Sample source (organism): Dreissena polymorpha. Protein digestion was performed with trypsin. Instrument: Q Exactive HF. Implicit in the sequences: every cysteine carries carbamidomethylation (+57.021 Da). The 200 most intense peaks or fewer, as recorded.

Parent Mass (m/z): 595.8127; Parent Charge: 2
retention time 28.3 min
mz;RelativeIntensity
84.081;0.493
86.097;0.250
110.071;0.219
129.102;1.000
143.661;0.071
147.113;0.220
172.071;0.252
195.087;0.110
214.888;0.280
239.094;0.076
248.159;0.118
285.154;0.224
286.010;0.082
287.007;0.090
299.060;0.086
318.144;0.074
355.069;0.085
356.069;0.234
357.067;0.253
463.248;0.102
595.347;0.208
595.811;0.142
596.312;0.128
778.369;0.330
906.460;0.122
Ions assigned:
ion	m/z
y1	147.113
y2	248.159
y4	463.248
y6	778.369
y7	906.460
b2	172.071
b3	285.154
y1-18	129.102
p^2	595.811
K-17 immonium	84.081
L/I immonium	86.097
p^2 iso1	596.312
Putative peptide: NGLKWETNTK
Estimated confidence: 0.99
PTMs: none | Chemical formula: C52H83N15O17 | Monoisotopic mass: 1189.6091 Da | Explained intensity: 64% | Source protein: Uncharacterized protein (DPMN_105037, A0A9D4HGB3) | Residues: 641-650 | Protein's organism: Dreissena polymorpha | Measured neutral mass: 1189.611 Da